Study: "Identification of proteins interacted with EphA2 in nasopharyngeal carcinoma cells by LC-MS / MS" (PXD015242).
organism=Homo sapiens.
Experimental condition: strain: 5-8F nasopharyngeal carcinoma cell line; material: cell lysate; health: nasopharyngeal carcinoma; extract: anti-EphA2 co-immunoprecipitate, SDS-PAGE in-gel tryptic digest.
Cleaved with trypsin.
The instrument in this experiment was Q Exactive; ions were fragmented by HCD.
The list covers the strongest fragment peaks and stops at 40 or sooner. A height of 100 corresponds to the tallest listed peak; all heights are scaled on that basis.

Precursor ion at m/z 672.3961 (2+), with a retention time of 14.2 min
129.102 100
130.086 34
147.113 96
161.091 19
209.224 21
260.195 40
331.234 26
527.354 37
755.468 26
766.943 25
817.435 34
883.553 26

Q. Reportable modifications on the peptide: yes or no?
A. No reportable modification.

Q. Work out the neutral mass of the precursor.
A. M = (m/z − 1.00728) × 2 = 1342.778 Da.

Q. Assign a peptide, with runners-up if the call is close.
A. TSSGKKEVPVAIK [99%]

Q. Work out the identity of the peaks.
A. y1-H2O at 129.10; y1 at 147.11; y2 at 260.20; y5 at 527.35; b8 at 817.44; y1-NH3 at 130.09; y7 at 755.47; y3 at 331.23; y8 at 883.55; a2 at 161.09

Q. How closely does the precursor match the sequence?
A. The calculated m/z comes out at 672.3983, for an error of -3.2 ppm.

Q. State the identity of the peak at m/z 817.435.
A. You are looking at b8 at m/z 817.435, which corresponds to the first 8 residues (TSSGKKEV), charge 1+.

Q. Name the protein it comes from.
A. Ephrin type-A receptor 2 (EPHA2, P29317), residues 634 to 646.

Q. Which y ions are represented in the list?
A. y1, y2, y3, y5, y7 and y8.